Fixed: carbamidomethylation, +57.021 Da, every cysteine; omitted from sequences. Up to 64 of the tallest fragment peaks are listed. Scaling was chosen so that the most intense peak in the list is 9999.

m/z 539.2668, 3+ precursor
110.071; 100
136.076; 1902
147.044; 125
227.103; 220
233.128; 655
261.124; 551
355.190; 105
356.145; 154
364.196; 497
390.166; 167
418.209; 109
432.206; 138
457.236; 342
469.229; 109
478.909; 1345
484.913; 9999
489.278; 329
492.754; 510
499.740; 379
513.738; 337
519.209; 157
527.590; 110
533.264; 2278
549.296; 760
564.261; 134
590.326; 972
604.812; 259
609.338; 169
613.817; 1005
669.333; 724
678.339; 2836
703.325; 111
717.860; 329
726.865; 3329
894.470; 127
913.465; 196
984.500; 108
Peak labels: y4 = 489.278 | y5 = 590.326 | y6++ = 364.196 | y7 = 913.465 | y7++ = 457.236 | y8 = 984.500 | y8++ = 492.754 | y9++ = 549.296 | y10++ = 613.817 | y11++ = 678.339 | y12++ = 726.865 | y12+++ = 484.913 | b2 = 261.124 | b3 = 390.166 | b4 = 519.209 | b6 = 703.325 | b8++ = 513.738 | b9++ = 564.261 | y6-H2O++ = 355.190 | y10-H2O++ = 604.812 | y11-H2O++ = 669.333 | y12-H2O++ = 717.860 | a2 = 233.128 | prec-H2O+++ = 533.264 | PE internal = 227.103 | PEE internal = 356.145 | PEEL internal = 469.229 | imm(H) = 110.071 | imm(Y) = 136.076
Possible sequences:
1. YPEELAWHTNLSR [high, 99%]
Mass error: -0.3 ppm
Matched intensity: 92%
Stretches of unproven order: N10-R13

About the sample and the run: Recorded for this sample: run type: standard. Peptide fragmentation: HCD. These are synthetic peptides, not a digest.